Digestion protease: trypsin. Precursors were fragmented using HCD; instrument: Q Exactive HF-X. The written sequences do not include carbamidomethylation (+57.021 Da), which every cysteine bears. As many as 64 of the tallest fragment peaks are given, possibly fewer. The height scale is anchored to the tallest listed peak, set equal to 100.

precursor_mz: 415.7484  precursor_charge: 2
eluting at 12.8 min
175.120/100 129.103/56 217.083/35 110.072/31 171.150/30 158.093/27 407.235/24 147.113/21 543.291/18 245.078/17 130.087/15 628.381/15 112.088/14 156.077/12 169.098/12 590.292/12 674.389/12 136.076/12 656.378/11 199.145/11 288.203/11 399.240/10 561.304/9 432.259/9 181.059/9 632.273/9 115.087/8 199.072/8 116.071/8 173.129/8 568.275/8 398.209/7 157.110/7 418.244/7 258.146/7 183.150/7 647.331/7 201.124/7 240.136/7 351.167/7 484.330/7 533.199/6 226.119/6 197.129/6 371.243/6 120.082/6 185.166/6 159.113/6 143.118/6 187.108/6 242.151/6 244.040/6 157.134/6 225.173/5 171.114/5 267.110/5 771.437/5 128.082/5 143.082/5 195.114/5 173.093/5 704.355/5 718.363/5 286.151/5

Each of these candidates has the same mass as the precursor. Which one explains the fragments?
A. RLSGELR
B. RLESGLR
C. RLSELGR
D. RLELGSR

(B)
Matched b and y ions per candidate: 6 for A, 8 for B, 4 for C and 6 for D.

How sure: 95%
Ion assignments: 112.088 immonium R-17; 157.110 y1-18; 158.093 y1-17; 175.120 y1; 240.136 int SGL-18; 258.146 int SGL; 288.203 y2; 371.243 a3; 399.240 b3; 407.235 precursor-17^2; 432.259 y4; 543.291 b5; 561.304 y5; 628.381 a6; 656.378 b6; 674.389 y6